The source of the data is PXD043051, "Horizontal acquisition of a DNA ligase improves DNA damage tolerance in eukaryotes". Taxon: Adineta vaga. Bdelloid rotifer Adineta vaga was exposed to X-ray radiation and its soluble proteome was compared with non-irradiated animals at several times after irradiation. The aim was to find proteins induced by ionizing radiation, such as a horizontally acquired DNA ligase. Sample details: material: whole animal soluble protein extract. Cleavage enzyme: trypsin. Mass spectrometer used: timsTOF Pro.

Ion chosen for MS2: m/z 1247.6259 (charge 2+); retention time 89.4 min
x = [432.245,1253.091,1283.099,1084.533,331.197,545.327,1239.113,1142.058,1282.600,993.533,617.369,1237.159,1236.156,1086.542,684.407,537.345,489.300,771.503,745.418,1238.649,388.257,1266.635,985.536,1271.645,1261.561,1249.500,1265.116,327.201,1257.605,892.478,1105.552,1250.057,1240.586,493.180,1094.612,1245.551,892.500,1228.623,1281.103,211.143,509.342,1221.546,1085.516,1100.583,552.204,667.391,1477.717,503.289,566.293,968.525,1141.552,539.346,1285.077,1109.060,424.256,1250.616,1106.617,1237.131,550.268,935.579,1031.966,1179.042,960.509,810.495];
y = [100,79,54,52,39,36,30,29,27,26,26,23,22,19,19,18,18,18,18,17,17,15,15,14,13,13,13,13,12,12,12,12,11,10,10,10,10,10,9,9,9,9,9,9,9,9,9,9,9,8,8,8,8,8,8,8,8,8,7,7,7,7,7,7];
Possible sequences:
#1 LVNPIFDSVNEGDC(+57.02)YLLITPSK [high]
PTMs: carbamidomethylation on C14
Molecular formula: C112H176N26O36S
Matched intensity: 37%
Bonds covered: 11 of 21
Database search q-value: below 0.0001
Annotated peaks: 331.197 [y3], 432.245 [y4], 545.327 [y5], 771.503 [y7], 1266.635 [y11], 1084.533 [y19²⁺], 1141.552 [y20²⁺], 327.201 [b3], 424.256 [b4], 537.345 [b5], 684.407 [b6], 985.536 [b9], 1228.623 [b11], 667.391 [b6-NH3], 509.342 [a5], 1239.113 [p-NH3²⁺], 550.268 [int. C(+57.02)YLL]